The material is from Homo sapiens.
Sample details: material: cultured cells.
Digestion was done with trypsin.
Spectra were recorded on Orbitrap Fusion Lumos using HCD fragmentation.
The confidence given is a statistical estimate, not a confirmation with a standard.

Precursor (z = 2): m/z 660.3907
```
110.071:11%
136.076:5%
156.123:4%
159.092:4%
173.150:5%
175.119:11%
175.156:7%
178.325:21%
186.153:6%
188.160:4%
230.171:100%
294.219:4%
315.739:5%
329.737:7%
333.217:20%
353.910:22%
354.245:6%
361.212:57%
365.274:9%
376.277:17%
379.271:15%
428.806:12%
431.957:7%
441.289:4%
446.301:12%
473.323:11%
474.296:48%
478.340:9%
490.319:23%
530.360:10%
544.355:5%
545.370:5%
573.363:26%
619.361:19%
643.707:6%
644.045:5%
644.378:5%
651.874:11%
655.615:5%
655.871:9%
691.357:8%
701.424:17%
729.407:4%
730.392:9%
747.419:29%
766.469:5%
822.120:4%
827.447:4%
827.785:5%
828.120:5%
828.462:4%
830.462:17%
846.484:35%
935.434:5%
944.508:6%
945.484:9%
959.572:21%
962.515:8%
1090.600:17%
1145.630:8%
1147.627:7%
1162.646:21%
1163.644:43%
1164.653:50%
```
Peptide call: [TMT6plex]-MIVQENK[TMT6plex] (99%)
Modified residues: a TMT 6/10/11-plex tag on the N-terminus and a TMT 6/10/11-plex tag on K7
Monoisotopic mass: 1318.7685 Da
Explained intensity: 52%
Backbone bonds with an ion: 6 of 6
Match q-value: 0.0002
Protein match: Armadillo repeat-containing protein 6 (ARMC6, Q6NXE6)
Position in protein: 268-274
Species: Homo sapiens
Precursor neutral mass: 1318.767 Da
What each peak is:
```
110.071:11% n/a
136.076:5% n/a
156.123:4% n/a
159.092:4% n/a
173.150:5% n/a
175.119:11% n/a
175.156:7% n/a
178.325:21% n/a
186.153:6% n/a
188.160:4% n/a
230.171:100% intact tag
294.219:4% n/a
315.739:5% n/a
329.737:7% n/a
333.217:20% a(1)
353.910:22% n/a
354.245:6% n/a
361.212:57% b(1)
365.274:9% n/a
376.277:17% y(1)
379.271:15% n/a
428.806:12% n/a
431.957:7% n/a
441.289:4% n/a
446.301:12% a(2)
473.323:11% n/a
474.296:48% b(2)
478.340:9% n/a
490.319:23% y(2)
530.360:10% n/a
544.355:5% n/a
545.370:5% a(3)
573.363:26% b(3)
619.361:19% y(3)
643.707:6% n/a
644.045:5% n/a
644.378:5% n/a
651.874:11% precursor-NH3²⁺
655.615:5% n/a
655.871:9% n/a
691.357:8% n/a
701.424:17% b(4)
729.407:4% y(4)-H2O
730.392:9% y(4)-NH3
747.419:29% y(4)
766.469:5% n/a
822.120:4% n/a
827.447:4% n/a
827.785:5% n/a
828.120:5% n/a
828.462:4% n/a
830.462:17% b(5)
846.484:35% y(5)
935.434:5% n/a
944.508:6% b(6)
945.484:9% n/a
959.572:21% y(6)
962.515:8% n/a
1090.600:17% n/a
1145.630:8% n/a
1147.627:7% n/a
1162.646:21% n/a
1163.644:43% n/a
1164.653:50% n/a
```